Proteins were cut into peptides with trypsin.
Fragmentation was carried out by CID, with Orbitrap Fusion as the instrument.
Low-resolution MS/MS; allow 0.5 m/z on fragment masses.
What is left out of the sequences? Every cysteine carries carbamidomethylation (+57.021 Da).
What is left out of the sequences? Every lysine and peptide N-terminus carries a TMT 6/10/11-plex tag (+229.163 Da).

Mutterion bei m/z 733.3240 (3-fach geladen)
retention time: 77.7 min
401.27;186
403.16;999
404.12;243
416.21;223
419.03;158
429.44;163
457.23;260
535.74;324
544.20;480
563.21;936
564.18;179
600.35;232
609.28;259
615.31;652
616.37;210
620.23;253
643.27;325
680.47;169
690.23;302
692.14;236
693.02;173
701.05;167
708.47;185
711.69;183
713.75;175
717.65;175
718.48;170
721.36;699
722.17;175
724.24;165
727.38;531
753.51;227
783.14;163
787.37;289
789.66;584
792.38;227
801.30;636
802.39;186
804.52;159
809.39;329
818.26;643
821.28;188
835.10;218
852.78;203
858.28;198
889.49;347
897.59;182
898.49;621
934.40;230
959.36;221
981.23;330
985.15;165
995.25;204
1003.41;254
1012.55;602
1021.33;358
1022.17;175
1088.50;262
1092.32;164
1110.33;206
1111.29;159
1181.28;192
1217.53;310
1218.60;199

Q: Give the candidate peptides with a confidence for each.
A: SVGAAWGTEECEECPMR (0.99)

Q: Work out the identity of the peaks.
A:
ion	m/z
y3	403.16
y3 13C	404.12
b2	416.21
b9-H2O 2+	535.74
b4	544.20
y4	563.21
y4 13C	564.18
b10-H2O 2+	600.35
b10 2+	609.28
b5	615.31
b5 13C	616.37
y9 2+	620.23
b11-H2O 2+	680.47
y5	692.14
parent-H2O 3+	727.38
y12 2+	792.38
b6	801.30
b6 13C	802.39
b13-H2O 2+	809.39
b13 2+	818.26
y6	821.28
b14-H2O 2+	889.49
b14 2+	898.49
y7	981.23
b16-H2O 2+	1003.41
b16 2+	1012.55
b9	1088.50
y8	1110.33
y8 13C	1111.29
b10	1217.53
b10 13C	1218.60

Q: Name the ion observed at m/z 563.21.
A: The identity of the m/z 563.21 peak is y4: the last 4 residues (CPMR), charge 1+.